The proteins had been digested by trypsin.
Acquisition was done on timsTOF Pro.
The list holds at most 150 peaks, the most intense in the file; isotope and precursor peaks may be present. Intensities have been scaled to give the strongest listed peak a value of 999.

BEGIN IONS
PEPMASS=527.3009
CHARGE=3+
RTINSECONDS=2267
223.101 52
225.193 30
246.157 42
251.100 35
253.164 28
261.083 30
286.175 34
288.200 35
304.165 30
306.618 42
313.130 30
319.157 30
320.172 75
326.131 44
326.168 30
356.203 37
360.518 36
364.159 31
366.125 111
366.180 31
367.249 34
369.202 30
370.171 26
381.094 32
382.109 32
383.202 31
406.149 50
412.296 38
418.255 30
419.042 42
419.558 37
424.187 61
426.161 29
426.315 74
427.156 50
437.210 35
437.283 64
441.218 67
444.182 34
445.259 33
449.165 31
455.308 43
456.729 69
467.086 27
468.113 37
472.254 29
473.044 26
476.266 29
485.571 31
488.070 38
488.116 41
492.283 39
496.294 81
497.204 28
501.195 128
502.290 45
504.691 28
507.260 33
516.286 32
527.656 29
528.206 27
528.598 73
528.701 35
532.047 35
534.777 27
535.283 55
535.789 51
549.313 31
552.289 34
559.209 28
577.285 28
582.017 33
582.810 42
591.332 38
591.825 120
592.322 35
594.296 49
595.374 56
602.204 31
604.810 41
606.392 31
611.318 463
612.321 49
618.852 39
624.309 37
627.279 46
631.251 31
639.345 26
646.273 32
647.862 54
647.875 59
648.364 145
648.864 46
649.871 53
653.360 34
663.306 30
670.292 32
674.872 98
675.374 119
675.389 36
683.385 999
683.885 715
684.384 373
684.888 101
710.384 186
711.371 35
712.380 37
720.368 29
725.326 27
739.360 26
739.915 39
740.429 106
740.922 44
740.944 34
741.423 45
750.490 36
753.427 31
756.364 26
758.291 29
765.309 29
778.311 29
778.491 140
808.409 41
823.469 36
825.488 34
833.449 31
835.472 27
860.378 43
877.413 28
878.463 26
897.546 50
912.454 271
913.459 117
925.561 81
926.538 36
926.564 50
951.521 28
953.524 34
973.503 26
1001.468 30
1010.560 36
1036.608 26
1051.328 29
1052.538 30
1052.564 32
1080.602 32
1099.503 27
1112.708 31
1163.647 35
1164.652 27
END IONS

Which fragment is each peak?
304.17 = y2 +ER | 441.22 = y3 +H | 912.45 = y7 | 456.73 = y7^2+ | 534.78 = y8^2+ +R | 591.33 = y9^2+ +L | 647.88 = y10^2+ +L | 683.39 = y11^2+ +A | 286.18 = b3 +TLA | 424.19 = y3-17 | 1163.65 = y9-18 | 582.81 = y9-17^2+ | 639.35 = y10-17^2+ | 674.87 = y11-17^2+ | 472.25 = int PNLF | 675.37 = y11-17^2+ iso1 | 683.89 = y11^2+ iso1 | 684.38 = y11^2+ iso2 | 684.89 = y11^2+ iso3 | 913.46 = y7 iso1 | 1164.65 = y9-18 iso1

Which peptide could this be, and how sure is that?
#1 TLALLRPNLFHER (prob. 90%)

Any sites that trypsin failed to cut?
No, none.

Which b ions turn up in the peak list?
b3.

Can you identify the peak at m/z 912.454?
Ion: y7. m/z: 912.454. Corresponds to the last 7 residues (PNLFHER), charge 1+.